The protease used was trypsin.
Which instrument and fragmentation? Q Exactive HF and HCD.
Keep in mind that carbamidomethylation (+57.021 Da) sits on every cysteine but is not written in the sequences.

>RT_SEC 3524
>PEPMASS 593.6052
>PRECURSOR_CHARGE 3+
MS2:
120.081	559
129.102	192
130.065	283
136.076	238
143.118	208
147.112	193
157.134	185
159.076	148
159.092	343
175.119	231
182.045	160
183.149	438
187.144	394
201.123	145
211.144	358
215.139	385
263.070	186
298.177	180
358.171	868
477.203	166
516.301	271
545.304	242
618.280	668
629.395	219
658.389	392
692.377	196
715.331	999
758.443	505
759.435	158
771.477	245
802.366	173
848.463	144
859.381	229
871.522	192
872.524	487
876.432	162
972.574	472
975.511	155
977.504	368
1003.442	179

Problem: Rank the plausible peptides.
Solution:
- DM[Oxidation]TLLWGSGSPPCWR (almost certain, 99%)

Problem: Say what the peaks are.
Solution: imm. W 159.092, y1 175.119, b2 263.070, y5++ 358.171, b4 477.203, y4 618.280, y5 715.331, y6 802.366, y7 859.381, y9 1003.442
Looks chimeric with: LTTLELLEVR/2 at m/z 593.86, with b2 215.139, y5 629.395, y6 758.443, y7 871.522, y8 972.574